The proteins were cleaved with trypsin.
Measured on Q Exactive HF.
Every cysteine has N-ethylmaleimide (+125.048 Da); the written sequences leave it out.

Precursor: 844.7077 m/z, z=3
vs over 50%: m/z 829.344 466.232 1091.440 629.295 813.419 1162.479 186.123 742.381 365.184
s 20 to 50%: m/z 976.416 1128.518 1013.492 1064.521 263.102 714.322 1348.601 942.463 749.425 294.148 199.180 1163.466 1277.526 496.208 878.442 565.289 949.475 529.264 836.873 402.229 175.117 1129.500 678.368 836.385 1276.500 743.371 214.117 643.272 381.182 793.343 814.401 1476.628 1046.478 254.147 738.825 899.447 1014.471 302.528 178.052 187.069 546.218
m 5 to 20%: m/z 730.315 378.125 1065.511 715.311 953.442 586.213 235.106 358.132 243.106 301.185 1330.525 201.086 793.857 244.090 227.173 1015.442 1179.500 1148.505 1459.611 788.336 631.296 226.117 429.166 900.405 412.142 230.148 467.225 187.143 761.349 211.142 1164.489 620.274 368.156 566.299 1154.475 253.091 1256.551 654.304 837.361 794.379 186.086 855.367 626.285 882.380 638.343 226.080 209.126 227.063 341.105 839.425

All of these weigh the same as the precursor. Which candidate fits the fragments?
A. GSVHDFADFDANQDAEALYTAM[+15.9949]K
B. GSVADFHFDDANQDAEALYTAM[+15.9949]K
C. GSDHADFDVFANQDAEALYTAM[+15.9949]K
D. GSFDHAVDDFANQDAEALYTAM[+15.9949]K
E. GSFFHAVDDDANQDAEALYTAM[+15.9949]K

A - GSVHDFADFDANQDAEALYTAM[+15.9949]K. Matched b and y ions by option: 19 for A, 15 for B, 13 for C, 15 for D and 14 for E.

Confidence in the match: 0.99
Peaks accounted for: 829.344 = b(8); 466.232 = y(4); 1091.440 = b(10); 629.295 = y(5); 813.419 = y(7); 1162.479 = b(11); 742.381 = y(6); 365.184 = y(3); 976.416 = b(9); 1128.518 = y(10); 1013.492 = y(9); 1064.521 = y(10)-64; 714.322 = b(7); 942.463 = y(8); 294.148 = y(2); 496.208 = b(5); 1276.500 = b(12); 643.272 = b(6); 381.182 = b(4); 546.218 = b(10)(2+); 358.132 = int NQD; 301.185 = y(3)-64; 226.117 = b(3)-18; 230.148 = y(2)-64; 620.274 = y(11)-17(2+)